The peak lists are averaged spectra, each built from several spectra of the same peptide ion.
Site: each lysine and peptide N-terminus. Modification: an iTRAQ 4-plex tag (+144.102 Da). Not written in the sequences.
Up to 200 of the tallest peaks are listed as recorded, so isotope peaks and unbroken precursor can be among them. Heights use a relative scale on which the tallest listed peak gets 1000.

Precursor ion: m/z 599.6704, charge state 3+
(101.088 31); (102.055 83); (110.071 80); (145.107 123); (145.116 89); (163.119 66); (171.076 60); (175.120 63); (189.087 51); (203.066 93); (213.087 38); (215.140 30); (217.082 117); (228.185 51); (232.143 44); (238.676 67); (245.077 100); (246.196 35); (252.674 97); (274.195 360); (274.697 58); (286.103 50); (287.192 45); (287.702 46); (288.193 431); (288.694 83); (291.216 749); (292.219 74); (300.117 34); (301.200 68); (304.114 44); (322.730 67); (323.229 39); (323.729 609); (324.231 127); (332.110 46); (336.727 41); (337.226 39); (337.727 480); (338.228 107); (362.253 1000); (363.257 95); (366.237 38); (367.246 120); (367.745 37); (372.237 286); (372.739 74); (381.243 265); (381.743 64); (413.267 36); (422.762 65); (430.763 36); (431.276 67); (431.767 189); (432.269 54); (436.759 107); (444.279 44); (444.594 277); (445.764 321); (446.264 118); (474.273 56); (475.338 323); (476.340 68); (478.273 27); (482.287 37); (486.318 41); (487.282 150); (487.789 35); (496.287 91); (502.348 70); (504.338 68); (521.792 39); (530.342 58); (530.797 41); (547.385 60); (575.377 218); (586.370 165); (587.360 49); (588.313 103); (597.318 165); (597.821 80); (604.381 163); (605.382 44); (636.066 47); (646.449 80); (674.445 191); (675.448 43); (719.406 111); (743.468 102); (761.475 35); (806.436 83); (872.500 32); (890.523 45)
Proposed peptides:
* SKAVSETSDELAK (firm, 99%)
Mods: only the fixed ones
Molecular formula: C68[13C]9H133N18[15N]3O27
Theoretical neutral mass: 1795.9893 Da
Explained intensity: 69%
Backbone bonds with an ion: 12 of 12
Source protein: Chlorophyll a-b binding protein CP26, chloroplastic (LHCB5, Q9XF89)
Residues: 49-61
Species: Arabidopsis thaliana
Fragment assignments:
362.253  y2
291.216  y1
337.727  b4++
288.193  b3++
475.338  y3
445.764  b6++
372.237  b5-H2O++
381.243  b5++
575.377  b3
674.445  b4
586.370  y4-H2O
597.318  b9++
604.381  y4
487.282  b7-H2O++
145.107  intact tag
446.264  b6++ iso1
217.082  internal SE
719.406  y5
436.759  b6-H2O++
338.228  b4++ iso1
588.313  b9-H2O++
743.468  b5-H2O
245.077  internal DE
252.674  b2++
363.257  y2 iso1
203.066  internal SD
496.287  b7++
288.694  b3++ iso1
806.436  y6
102.055  immonium E
597.821  b9++ iso1
646.449  a4
292.219  y1 iso1
372.739  b5-H2O++ iso1
476.340  y3 iso1
504.338  b2
381.743  b5++ iso1
171.076  internal TS-H2O
547.385  a3
530.342  internal KAVS
189.087  internal TS
286.103  internal TSD-H2O
332.110  internal SDE
890.523  b6
232.143  b1
605.382  y4 iso1
304.114  internal TSD
675.448  b4 iso1
530.797  b8-H2O++
761.475  b5
487.789  b7-H2O++ iso1

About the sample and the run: The specimen is from Arabidopsis thaliana. The technique used to fragment the peptides was HCD.